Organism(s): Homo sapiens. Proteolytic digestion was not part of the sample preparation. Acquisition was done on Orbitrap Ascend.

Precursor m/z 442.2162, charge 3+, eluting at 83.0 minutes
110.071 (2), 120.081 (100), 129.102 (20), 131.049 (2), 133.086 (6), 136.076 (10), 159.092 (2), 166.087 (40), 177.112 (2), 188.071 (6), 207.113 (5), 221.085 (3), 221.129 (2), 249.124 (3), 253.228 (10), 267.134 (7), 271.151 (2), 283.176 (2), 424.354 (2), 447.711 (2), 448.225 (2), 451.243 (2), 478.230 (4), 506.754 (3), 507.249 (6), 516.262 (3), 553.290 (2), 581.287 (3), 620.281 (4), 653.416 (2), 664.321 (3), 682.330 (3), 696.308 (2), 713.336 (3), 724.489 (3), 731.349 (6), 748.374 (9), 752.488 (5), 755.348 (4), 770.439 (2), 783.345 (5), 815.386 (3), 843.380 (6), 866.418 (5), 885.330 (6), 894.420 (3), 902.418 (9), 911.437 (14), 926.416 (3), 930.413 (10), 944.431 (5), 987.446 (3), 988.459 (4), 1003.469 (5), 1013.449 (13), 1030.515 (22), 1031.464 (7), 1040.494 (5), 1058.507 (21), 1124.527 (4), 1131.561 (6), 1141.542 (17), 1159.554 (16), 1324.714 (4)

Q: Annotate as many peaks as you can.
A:
120.081 Imm-F
136.076 Imm-Y
166.087 y1
249.124 y2-H2O
267.134 y2
271.151 int NR
447.711 b7-NH3++
478.230 b4
581.287 int NRYF
731.349 b6-NH3
748.374 b6
894.420 b7-NH3
911.437 b7
944.431 y7-H2O
1030.515 a8
1040.494 b8-H2O
1058.507 b8
1131.561 a9
1141.542 b9-H2O
1159.554 b9

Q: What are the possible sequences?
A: KSFDNRYFTF
Confidence: high, 99%
Not ruled out: none in contention

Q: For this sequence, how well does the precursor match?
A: The m/z calculates to 442.2155, so the error is +1.5 ppm.